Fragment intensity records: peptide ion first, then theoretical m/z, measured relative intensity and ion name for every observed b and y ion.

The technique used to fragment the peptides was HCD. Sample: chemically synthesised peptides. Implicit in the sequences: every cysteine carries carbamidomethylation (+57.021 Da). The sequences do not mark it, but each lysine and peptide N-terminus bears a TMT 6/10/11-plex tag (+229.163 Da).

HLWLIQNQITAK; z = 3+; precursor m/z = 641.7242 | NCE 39
> (333.700,2600) <b(3) 2+>
> (367.229,1801) <b(1)>
> (376.276,4500) <y(1)>
> (390.242,4399) <b(4) 2+>
> (446.784,900) <b(5) 2+>
> (447.313,3501) <y(2)>
> (480.313,3601) <b(2)>
> (510.813,800) <b(6) 2+>
> (548.361,10000) <y(3)>
> (567.835,700) <b(7) 2+>
> (631.864,600) <b(8) 2+>
> (661.445,3401) <y(4)>
> (666.393,4500) <b(3)>
> (779.477,5698) <b(4)>
> (789.503,700) <y(5)>
> (892.561,2500) <b(5)>
> (903.546,700) <y(6)>
> (1020.619,500) <b(6)>

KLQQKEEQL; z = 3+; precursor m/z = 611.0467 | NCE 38
> (132.102,1587) <y(1)>
> (260.160,1905) <y(2)>
> (294.218,7461) <b(1) 2+>
> (350.760,7620) <b(2) 2+>
> (414.789,10000) <b(3) 2+>
> (478.818,3651) <b(4) 2+>
> (587.428,4128) <b(1)>
> (657.447,2223) <b(5) 2+>
> (700.512,1905) <b(2)>
> (721.969,2859) <b(6) 2+>
> (786.490,1905) <b(7) 2+>
> (875.504,2700) <y(5)>
> (1003.562,2382) <y(6)>
> (1131.621,1587) <y(7)>
> (1244.705,1746) <y(8)>

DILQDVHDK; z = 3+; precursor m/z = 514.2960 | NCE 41
> (314.684,6299) <y(3) 2+>
> (345.197,3799) <b(1)>
> (364.219,500) <y(4) 2+>
> (376.276,6499) <y(1)>
> (458.281,6001) <b(2)>
> (491.303,9399) <y(2)>
> (571.365,5098) <b(3)>
> (628.362,3501) <y(3)>
> (699.424,1700) <b(4)>
> (727.430,400) <y(4)>
> (814.451,10000) <b(5)>
> (842.457,500) <y(5)>
> (913.519,800) <b(6)>

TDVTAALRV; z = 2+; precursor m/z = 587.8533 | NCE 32
> (446.245,7500) <b(2)>
> (529.314,10000) <b(8) 2+>
> (717.398,2500) <b(5)>
> (729.462,5000) <y(7)>
> (788.435,5000) <b(6)>

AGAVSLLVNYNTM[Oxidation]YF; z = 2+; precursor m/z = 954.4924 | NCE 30
> (166.086,1200) <y(1)>
> (301.207,1300) <b(1)>
> (329.150,1801) <y(2)>
> (429.266,2200) <b(3)>
> (476.185,1700) <y(3)>
> (528.334,3999) <b(4)>
> (615.366,3201) <b(5)>
> (728.450,6602) <b(6)>
> (841.534,10000) <b(7)>
> (940.603,8901) <b(8)>
> (1054.646,4600) <b(9)>
> (1217.709,2700) <b(10)>
> (1331.752,1200) <b(11)>

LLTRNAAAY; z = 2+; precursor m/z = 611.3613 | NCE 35
> (182.081,10000) <y(1)>
> (253.118,3999) <y(2)>
> (343.254,6499) <b(1)>
> (357.247,3101) <b(4) 2+>
> (414.269,3501) <b(5) 2+>
> (449.787,3201) <b(6) 2+>
> (456.338,4500) <b(2)>
> (485.306,9702) <b(7) 2+>
> (520.824,7798) <b(8) 2+>
> (557.386,1801) <b(3)>
> (766.384,2400) <y(7)>
> (879.468,5098) <y(8)>
> (1040.641,800) <b(8)>

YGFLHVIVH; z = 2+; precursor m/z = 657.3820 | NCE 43
> (156.077,6299) <y(1)>
> (255.145,1200) <y(2)>
> (368.229,100) <y(3)>
> (393.234,600) <b(1)>
> (424.237,1700) <b(5) 2+>
> (450.255,1000) <b(2)>
> (473.771,200) <b(6) 2+>
> (597.323,5601) <b(3)>
> (710.407,10000) <b(4)>
> (847.466,2100) <b(5)>
> (946.535,400) <b(6)>

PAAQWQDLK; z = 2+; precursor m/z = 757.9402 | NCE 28
> (376.276,3201) <y(1)>
> (398.260,2900) <b(2)>
> (469.297,3101) <b(3)>
> (489.360,10000) <y(2)>
> (597.356,3201) <b(4)>
> (604.387,1400) <y(3)>
> (732.445,1899) <y(4)>
> (783.435,1400) <b(5)>
> (911.494,800) <b(6)>
> (918.525,2000) <y(5)>
> (1026.521,4700) <b(7)>
> (1046.583,900) <y(6)>
> (1117.620,900) <y(7)>
> (1139.605,600) <b(8)>
> (1188.657,300) <y(8)>